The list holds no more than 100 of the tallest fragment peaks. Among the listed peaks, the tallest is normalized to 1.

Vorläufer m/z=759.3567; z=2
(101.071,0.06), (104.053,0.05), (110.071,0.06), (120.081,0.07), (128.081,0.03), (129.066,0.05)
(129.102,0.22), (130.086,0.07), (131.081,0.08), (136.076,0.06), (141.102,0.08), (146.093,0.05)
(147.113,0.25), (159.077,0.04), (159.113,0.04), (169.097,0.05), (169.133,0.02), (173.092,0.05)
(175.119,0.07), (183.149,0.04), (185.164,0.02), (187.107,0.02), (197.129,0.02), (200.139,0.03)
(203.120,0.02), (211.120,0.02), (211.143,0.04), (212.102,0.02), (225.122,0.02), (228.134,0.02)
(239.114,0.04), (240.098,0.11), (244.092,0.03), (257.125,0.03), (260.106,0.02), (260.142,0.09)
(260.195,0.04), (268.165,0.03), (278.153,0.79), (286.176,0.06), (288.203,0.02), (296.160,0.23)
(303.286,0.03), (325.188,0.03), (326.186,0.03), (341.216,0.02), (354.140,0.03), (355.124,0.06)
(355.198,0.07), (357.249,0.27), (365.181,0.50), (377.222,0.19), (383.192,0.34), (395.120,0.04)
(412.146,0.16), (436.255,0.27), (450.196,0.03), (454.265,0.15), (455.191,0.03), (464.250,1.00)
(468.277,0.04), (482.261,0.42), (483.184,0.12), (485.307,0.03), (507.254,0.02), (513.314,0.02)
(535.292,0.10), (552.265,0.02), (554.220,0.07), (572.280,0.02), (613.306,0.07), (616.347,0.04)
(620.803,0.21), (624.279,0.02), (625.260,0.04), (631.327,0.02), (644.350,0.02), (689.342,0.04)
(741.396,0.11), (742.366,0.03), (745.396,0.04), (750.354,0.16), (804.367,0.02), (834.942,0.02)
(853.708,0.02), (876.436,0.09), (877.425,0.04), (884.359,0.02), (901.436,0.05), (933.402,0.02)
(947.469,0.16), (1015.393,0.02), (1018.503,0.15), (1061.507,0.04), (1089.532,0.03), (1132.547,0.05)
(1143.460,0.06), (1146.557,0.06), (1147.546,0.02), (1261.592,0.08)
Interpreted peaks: a1 (101.071), imm. M (104.053), y1-18 (129.102), y1-17 (130.086), y1 (147.113), b2-18 (239.114), b2-17 (240.098), DGA internal (244.092), b2 (257.125), y2 (260.195), b3-18 (354.140), b3-17 (355.124), y3 (357.249), b4-17 (412.146), y4-17 (468.277), b5-17 (483.184), y4 (485.307), b6-17 (554.220), y5 (616.347), b7-18 (624.279), b7-17 (625.260), y6 (745.396), precursor-18^2 (750.354), y7 (876.436), b9-18 (884.359), y8 (947.469), b10-18 (1015.393), y9 (1018.503), y10 (1089.532), b11-18 (1143.460), y11 (1146.557), y12 (1261.592)
Top candidate: QQDGAAAMEMQPLK
How sure: almost certain
Modifications: none; Theoretical neutral mass: 1516.7014 Da; Error: -1.7 ppm; Share of listed intensity explained: 29%; Bond coverage: 12 of 13; Protein match: Plasma membrane calcium-transporting ATPase 2 (ATP2B2, Q01814); Location: 350-363; Taxon: Homo sapiens

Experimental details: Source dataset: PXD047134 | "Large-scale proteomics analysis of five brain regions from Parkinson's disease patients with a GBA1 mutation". Sample from Homo sapiens. Recorded for this sample: material: brain tissue; clinical group: idiopathic Parkinson's disease. Digestion: trypsin. Which instrument and fragmentation? Q Exactive HF and HCD.